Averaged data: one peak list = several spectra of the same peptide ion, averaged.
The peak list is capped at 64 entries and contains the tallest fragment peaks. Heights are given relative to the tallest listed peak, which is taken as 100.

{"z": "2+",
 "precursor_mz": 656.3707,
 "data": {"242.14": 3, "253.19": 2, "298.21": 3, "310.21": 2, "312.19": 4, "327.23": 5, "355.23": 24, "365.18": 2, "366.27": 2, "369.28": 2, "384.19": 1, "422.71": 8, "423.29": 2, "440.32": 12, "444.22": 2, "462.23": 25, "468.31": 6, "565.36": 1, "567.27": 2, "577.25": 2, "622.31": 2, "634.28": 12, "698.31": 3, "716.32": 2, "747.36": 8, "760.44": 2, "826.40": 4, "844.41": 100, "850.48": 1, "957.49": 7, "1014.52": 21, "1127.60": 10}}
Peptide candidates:
#1 AILGLPLGDPSMK (99%)
Formula: C59H102N14O17S; Monoisotopic mass: 1310.7268 Da; Matched intensity: 91%; Order taken from the database: A1-I2, S11-K13
Fragment assignments:
844.41 → y8
462.23 → y4
355.23 → b4
1014.52 → y10
440.32 → a5
634.28 → y6
1127.60 → y11
422.71 → y8++
747.36 → y7
957.49 → y9
468.31 → b5
327.23 → a4
826.40 → y8-H2O
298.21 → b3
577.25 → y5
444.22 → y4-H2O
567.27 → PLGDPS internal
365.18 → y3
565.36 → b6
850.48 → b9

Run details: Taxon: Zea mays. Peptide fragmentation: CID.